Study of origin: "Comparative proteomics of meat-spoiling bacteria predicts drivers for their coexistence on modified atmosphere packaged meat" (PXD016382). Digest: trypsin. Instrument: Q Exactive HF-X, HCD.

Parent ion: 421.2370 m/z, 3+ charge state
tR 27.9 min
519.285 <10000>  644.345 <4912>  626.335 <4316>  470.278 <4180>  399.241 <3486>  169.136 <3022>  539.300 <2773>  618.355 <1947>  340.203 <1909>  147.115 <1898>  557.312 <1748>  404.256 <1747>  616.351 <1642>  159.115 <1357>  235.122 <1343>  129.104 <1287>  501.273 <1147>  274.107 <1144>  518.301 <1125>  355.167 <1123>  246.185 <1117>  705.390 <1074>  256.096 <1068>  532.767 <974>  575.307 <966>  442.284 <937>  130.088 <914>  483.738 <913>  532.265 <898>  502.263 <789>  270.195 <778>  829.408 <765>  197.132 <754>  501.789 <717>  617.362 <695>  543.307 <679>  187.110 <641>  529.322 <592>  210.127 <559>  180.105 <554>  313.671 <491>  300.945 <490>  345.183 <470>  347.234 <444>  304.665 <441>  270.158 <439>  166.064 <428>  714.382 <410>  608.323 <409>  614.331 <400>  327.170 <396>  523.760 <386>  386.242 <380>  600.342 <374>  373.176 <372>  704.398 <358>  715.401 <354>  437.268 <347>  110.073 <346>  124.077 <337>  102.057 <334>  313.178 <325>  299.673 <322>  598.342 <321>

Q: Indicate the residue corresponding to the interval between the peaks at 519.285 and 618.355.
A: The gap comes to 99.070. The residue that fits is valine (V), residue mass 99.068.

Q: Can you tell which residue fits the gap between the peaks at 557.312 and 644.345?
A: Gap: 87.033 | Match: serine (S) | Residue mass: 87.032

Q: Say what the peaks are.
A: y_1 +K at 147.115; y_2 +V at 246.185; y_3 +T at 347.234; y_4 +G at 404.256; y_5 +N(+0.98) at 519.285; y_6 +V at 618.355; y_7 +S at 705.390; b_2 +RL at 270.195; b_3 +E at 399.241; b_4 +A at 470.278; b_5 +S at 557.312; b_6 +S at 644.345; y_1-H2O at 129.104; y_1-NH3 at 130.088; y_4-H2O at 386.242; y_5-H2O at 501.273; y_5-NH3 at 502.263; y_6-H2O at 600.342; b_5-H2O at 539.300; b_6-H2O at 626.335; b_6-H2O++ at 313.671; a_4 at 442.284; a_6 at 616.351; internal SV-CO at 159.115; internal SV at 187.110; internal N(+0.98)GT-H2O at 256.096; internal N(+0.98)GT at 274.107; internal ASSV at 345.183; internal VN(+0.98)GT at 373.176; imm(E) at 102.057

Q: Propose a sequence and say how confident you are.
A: RLEASSVN(+0.98)GTVK
Assignment confidence: 0.99